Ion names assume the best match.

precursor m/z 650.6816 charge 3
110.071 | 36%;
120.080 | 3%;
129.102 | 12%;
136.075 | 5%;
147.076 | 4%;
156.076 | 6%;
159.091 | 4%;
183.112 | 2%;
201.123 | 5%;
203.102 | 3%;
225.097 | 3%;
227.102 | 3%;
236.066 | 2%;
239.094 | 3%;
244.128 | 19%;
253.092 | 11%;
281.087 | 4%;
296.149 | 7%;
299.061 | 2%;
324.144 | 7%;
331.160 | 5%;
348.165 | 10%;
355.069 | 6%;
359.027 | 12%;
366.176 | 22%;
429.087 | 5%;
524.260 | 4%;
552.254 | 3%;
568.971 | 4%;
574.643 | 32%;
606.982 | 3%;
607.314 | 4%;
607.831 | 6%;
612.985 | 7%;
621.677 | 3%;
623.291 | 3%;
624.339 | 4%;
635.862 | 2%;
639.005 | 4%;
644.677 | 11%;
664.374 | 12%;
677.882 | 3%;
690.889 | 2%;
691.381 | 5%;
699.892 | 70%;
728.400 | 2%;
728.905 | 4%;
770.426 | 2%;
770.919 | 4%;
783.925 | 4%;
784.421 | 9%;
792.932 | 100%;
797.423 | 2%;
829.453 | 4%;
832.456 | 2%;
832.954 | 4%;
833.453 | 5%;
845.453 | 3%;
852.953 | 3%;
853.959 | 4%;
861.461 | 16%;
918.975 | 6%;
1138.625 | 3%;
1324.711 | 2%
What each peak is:
y1	147.08
y2	244.13
y3	331.16
y7	728.40
y8	829.45
y11++	607.83
y12++	664.37
y13++	699.89
y14++	792.93
y15++	861.46
y15+++	574.64
y16++	918.98
y16+++	612.99
b3	366.18
b4	552.25
b5	623.29
b15++	853.96
y2-NH3	227.10
y13-H2O++	690.89
y13-NH3++	691.38
y14-H2O++	783.93
y14-NH3++	784.42
y15-NH3++	852.95
b3-H2O	348.17
a2	201.12
a4	524.26
prec-H2O+++	644.68
int DH-CO	225.10
int DH	253.09
int HW-CO	296.15
int HW	324.14
Imm-H	110.07
Imm-W	159.09
Suggested sequence: LDHWALTQRTARAVSPQ
Estimated probability: 0.99
Modifications: none
Precursor error: -0.1 ppm
Protein match: Leukocyte-associated immunoglobulin-like receptor 1 (LAIR1, Q6GTX8)
Position in protein: 254-270

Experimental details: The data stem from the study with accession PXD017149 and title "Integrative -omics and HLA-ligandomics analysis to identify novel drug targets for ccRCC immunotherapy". Species of origin: Homo sapiens. Sample details: material: tumor tissue; clinical group: clear cell renal cell carcinoma; extract: HLA class II peptides (Tü39 and L243 immunoprecipitation). The spectra come from peptides that were not subjected to protease digestion. The instrument was LTQ Orbitrap, and the fragmentation method was HCD.